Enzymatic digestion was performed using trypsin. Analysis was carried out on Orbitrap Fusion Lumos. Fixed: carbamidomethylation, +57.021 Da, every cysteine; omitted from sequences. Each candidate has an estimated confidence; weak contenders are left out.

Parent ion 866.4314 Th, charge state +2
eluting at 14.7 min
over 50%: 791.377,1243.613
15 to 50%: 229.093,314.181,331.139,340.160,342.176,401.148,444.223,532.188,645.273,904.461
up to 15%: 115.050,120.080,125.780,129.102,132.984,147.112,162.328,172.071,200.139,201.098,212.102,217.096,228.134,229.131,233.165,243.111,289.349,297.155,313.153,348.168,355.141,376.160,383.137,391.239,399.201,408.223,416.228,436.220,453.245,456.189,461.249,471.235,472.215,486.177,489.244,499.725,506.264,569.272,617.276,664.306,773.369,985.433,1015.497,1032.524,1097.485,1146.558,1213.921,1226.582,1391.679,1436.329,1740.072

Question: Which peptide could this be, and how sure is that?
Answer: GGNLFPNQLPGMDMIK
Assignment confidence: 0.99
Runners-up: none close

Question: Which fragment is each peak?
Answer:
- 115.050: b2
- 120.080: immonium F
- 129.102: y1-H2O
- 147.112: y1
- 172.071: internal-GN
- 200.139: internal-NL-CO
- 201.098: a3
- 212.102: internal-PN
- 228.134: internal-NL
- 229.093: b3
- 314.181: a4
- 340.160: internal-PNQ
- 342.176: b4
- 391.239: y3
- 401.148: internal-PGMD
- 444.223: y8-NH3 2+
- 453.245: internal-PNQL
- 461.249: a5
- 471.235: b5-H2O
- 472.215: b5-NH3
- 489.244: b5
- 506.264: y4
- 532.188: internal-PGMDM
- 569.272: b6-NH3
- 645.273: internal-PGMDMI
- 773.369: y7-H2O
- 791.377: y7
- 904.461: y8
- 1015.497: y9-NH3
- 1032.524: y9
- 1146.558: y10
- 1243.613: y11